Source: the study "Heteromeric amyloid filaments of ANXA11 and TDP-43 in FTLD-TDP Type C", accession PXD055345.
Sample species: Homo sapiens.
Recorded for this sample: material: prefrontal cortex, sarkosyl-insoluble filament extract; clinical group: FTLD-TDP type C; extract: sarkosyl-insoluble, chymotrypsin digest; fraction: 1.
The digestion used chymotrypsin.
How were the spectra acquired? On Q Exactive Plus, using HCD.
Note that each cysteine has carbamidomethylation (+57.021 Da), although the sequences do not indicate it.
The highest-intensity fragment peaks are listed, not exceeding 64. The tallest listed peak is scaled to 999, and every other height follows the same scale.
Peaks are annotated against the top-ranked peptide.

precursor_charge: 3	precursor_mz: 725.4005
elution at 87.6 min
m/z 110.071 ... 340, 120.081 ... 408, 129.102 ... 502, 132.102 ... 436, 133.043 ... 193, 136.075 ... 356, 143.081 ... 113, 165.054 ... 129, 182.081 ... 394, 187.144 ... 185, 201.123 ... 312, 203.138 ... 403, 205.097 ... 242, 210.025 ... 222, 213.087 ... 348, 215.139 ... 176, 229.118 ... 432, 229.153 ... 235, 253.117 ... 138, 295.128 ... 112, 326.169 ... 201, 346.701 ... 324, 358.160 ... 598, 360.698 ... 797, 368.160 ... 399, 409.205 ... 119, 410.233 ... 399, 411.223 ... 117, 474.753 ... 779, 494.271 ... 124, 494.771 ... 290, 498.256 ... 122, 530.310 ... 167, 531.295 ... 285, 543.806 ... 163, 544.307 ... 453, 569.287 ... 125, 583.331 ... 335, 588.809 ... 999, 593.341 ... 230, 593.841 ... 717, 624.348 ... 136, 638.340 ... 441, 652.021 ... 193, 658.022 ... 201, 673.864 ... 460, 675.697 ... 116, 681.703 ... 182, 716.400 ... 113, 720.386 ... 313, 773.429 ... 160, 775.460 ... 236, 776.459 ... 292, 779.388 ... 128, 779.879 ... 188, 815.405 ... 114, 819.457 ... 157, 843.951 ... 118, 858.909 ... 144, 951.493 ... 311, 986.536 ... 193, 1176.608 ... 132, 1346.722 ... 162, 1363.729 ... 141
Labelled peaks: 588.809 (b10(2+)), 360.698 (b6(2+)), 474.753 (b8(2+)), 358.160 (int(ELD)), 673.864 (b12(2+)), 638.340 (b11(2+)), 132.102 (y1), 203.138 (y2), 410.233 (b7(2+)), 110.071 (immonium H), 583.331 (b5), 720.386 (b6), 531.295 (b9(2+)), 326.169 (int(PDL)), 986.536 (b18(2+)), 1346.722 (b12), 819.457 (b7), 1176.608 (b10), 498.256 (int(PDLTA)), 843.951 (b15(2+))
Sequence: ARQQVHVELDVAKPDLTAAL
Est. probability: 99%
Other candidates: none
Modifications: none | Calculated mass: 2173.1855 Da | Precursor mass error: -2.7 ppm | Explained intensity: 42% | Cleavages seen: 11 of 19 | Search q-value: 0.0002 | Protein: Glial fibrillary acidic protein (GFAP, P14136)